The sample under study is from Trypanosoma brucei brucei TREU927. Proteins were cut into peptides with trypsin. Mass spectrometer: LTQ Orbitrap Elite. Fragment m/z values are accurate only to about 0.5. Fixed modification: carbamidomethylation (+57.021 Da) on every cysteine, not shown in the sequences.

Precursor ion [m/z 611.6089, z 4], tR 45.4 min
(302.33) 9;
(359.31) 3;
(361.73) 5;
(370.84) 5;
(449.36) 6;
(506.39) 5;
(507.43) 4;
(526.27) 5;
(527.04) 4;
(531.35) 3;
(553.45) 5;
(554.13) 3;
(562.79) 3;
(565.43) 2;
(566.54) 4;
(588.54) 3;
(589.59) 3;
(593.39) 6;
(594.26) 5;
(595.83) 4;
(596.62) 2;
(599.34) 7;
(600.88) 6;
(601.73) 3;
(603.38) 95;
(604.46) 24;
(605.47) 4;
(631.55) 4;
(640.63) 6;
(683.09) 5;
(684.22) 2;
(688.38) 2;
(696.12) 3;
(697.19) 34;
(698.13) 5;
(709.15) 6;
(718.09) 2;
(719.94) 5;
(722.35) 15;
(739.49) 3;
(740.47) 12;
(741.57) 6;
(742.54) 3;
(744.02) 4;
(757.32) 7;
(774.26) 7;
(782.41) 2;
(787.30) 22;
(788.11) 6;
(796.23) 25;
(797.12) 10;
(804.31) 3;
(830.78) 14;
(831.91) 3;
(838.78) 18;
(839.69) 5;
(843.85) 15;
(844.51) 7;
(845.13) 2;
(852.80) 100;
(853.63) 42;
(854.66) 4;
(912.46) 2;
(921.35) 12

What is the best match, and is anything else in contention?
YRGPPVARPVVSLPTLHPFALR
Estimated confidence: 99%

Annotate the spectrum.
506.39 y4
603.38 y5
740.47 y6
697.19 b13²⁺
796.23 b15²⁺
852.80 b16²⁺
921.35 b17²⁺
722.35 y6-H2O
787.30 b15-H2O²⁺
302.33 b2-H2O or y5²⁺
843.85 b16-H2O²⁺ or y15-NH3²⁺
604.46 y5 iso1

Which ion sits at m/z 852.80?
Peak at m/z 852.80, assigned b16²⁺: the first 16 residues (YRGPPVARPVVSLPTL), charge 2+.

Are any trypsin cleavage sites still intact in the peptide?
Cleavage was missed after R2, for a total of 1.

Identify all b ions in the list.
b13, b15, b16 and b17.